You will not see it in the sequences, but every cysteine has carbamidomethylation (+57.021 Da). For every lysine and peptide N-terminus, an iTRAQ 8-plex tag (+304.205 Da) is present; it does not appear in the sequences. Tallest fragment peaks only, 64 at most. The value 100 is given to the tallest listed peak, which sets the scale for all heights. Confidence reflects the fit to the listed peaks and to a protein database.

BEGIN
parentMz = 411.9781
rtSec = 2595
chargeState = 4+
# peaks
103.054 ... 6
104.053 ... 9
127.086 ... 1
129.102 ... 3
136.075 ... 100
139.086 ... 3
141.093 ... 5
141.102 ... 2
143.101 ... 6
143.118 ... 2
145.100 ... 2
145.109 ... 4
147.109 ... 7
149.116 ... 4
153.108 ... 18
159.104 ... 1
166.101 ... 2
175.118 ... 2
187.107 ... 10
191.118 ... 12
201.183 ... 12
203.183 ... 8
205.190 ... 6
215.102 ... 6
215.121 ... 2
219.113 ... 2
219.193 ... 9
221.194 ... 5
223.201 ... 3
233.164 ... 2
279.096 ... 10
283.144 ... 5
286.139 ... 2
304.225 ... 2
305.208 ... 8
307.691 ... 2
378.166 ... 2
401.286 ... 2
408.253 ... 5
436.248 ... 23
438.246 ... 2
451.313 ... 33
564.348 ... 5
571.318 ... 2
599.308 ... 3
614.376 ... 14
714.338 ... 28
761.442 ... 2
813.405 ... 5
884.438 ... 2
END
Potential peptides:
1) MYDVAFYK [99%]
Mods: only the fixed ones
Theoretical neutral mass: 1643.8843 Da
Precursor mass error: -0.6 ppm
Matched intensity: 67%
Bonds covered: 7 of 7
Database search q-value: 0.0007
Source protein: Glutathione S-transferase (A7XZW3)
Location: 113-120
Order not fixed by the main ion series: none
Fragment assignments: y1 (451.31), y2 (614.38), y2 2+ (307.69), y3 (761.44), b1 (436.25), b2 (599.31), b3 (714.34), b4 (813.41), b5 (884.44), a1 (408.25), a2 (571.32), int DV-CO (187.11), int AF-CO (191.12), int DV (215.10), int AF (219.11), int YD (279.10), int DVA (286.14), imm. M (104.05), imm. Y (136.08), tag ion (305.21)

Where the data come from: The digestion used trypsin. Mass spectrometer used: Q Exactive.